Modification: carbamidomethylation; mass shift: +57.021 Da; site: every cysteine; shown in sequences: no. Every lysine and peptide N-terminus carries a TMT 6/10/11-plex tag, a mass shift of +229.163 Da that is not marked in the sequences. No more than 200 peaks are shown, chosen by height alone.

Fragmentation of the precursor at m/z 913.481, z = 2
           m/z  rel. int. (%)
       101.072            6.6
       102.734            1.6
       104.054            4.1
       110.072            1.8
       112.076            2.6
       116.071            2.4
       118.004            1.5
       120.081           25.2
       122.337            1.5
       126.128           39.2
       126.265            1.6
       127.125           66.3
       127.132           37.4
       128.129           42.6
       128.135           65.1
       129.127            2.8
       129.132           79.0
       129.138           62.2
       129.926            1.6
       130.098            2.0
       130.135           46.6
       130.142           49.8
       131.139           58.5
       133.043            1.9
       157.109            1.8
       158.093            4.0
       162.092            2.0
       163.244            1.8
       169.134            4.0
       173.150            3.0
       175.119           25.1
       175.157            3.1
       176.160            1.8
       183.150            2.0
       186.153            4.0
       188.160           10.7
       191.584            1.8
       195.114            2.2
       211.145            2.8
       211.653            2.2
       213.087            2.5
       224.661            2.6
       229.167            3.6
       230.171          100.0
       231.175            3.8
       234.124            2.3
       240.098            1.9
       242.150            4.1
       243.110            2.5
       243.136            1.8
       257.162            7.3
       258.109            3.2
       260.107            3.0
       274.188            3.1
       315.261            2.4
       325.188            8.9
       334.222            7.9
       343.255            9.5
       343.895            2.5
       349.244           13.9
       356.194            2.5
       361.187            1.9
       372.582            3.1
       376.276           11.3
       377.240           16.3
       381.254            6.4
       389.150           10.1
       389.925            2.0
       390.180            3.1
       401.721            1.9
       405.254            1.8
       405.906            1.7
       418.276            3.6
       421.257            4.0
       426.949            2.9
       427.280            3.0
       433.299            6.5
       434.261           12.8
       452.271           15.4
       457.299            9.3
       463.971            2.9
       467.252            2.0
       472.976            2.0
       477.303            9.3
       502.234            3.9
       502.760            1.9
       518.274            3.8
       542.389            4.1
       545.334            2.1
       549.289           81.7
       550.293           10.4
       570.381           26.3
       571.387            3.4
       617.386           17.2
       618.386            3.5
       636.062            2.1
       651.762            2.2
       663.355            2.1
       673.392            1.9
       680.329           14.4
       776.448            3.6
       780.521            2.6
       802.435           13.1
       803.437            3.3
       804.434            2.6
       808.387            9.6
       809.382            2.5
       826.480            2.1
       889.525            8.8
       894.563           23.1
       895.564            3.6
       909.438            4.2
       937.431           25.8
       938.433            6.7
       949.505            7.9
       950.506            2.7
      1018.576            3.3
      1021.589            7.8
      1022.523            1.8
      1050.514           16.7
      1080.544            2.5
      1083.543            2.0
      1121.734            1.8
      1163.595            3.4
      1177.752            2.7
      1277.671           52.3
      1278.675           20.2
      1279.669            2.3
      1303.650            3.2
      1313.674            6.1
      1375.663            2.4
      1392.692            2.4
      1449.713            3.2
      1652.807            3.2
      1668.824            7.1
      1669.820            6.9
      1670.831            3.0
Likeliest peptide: FGDMQEIIQNFVR
Probability: 99%
Modifications: only the fixed ones | Formula: C79[13C]4H129N20[15N]O23S | Cleavages seen: 11 of 12 | Order not shown by the fragments: Q9-N10
Peaks accounted for: Q immonium (101.072) | M immonium (104.054) | F immonium (120.081) | reporter ion (126.128) | reporter ion (127.125) | reporter ion (127.132) | reporter ion (128.129) | reporter ion (128.135) | reporter ion (129.127) | reporter ion (129.132) | reporter ion (129.138) | reporter ion (130.135) | reporter ion (130.142) | reporter ion (131.139) | y(1)-18 (157.109) | y(1)-17 (158.093) | y(1) (175.119) | intact tag (230.171) | intact tag isotope (231.175) | internal QE-18 (240.098) | internal IQ (242.150) | internal QN (243.110) | internal EI (243.136) | y(2)-17 (257.162) | internal QE (258.109) | internal MQ (260.107) | y(2) (274.188) | a(1) (349.244) | internal IQN (356.194) | internal NFV (361.187) | b(1) (377.240) | internal MQE (389.150) | internal QNF (390.180) | y(3) (421.257) | b(2) (434.261) | internal MQEI (502.234) | y(4)-17 (518.274) | b(3) (549.289) | b(3) isotope (550.293) | y(5) (663.355) | b(4) (680.329) | y(6) (776.448) | b(5) (808.387) | y(7) (889.525) | a(6) (909.438) | b(6) (937.431) | b(6) isotope (938.433) | y(8) (1018.576) | a(7) (1022.523) | b(7) (1050.514) | b(8) (1163.595) | y(10) (1277.671) | y(10) isotope (1278.675) | y(10) 2nd isotope (1279.669) | y(11)-17 (1375.663) | y(11) (1392.692) | y(12) (1449.713)
Probable second peptide in the scan: LNLPINIIGLAPLCENM(ox)PSGK, 3+, precursor 913.52. Ions: y(1) (376.276) | y(2) (433.299) | b(2) (457.299) | b(3) (570.381) | y(4) (617.386) | b(5) (780.521) | b(6) (894.563) | b(9) (1177.752)

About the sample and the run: The sample is from Mus musculus. Sample details: material: skeletal muscle. Cleaved with trypsin. Mass spectrometer: Q Exactive HF.